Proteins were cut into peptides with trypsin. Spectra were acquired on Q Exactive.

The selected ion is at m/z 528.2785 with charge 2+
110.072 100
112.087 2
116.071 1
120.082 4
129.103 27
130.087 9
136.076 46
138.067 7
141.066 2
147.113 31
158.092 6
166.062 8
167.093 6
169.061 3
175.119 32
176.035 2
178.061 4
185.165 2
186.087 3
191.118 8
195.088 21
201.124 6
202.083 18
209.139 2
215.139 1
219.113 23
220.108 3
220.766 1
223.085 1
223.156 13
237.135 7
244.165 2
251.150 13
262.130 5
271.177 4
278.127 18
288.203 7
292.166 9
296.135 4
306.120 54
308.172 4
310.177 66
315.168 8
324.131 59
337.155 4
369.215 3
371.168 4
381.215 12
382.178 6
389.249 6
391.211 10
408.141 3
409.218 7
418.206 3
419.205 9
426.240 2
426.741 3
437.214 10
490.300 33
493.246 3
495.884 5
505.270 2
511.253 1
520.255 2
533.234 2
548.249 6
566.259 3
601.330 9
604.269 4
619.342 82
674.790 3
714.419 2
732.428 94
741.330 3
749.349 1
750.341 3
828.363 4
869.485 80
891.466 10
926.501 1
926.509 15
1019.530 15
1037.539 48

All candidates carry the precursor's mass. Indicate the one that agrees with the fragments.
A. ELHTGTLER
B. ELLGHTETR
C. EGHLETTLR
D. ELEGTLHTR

C

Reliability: 0.99
Ions assigned: 110.07 immonium H | 112.09 immonium R-NH3 | 158.09 y1-NH3 | 167.09 int GH-CO | 169.06 b2-H2O | 175.12 y1 | 195.09 int GH | 215.14 int TL | 219.11 b4 2+ | 223.16 int HL-CO | 251.15 int HL | 271.18 y2-NH3 | 288.20 y2 | 296.14 a3 | 306.12 b3-H2O | 308.17 int GHL | 310.18 y5 2+ | 324.13 b3 | 389.25 y3 | 409.22 a4 | 419.21 b4-H2O | 426.24 y7-H2O 2+ | 426.74 y7-H2O 2+ M+1 | 437.21 b4 | 490.30 y4 | 548.25 b5-H2O | 566.26 b5 | 601.33 y5-H2O | 619.34 y5 | 714.42 y6-H2O | 732.43 y6 | 750.34 b7-H2O | 869.49 y7 | 926.51 y8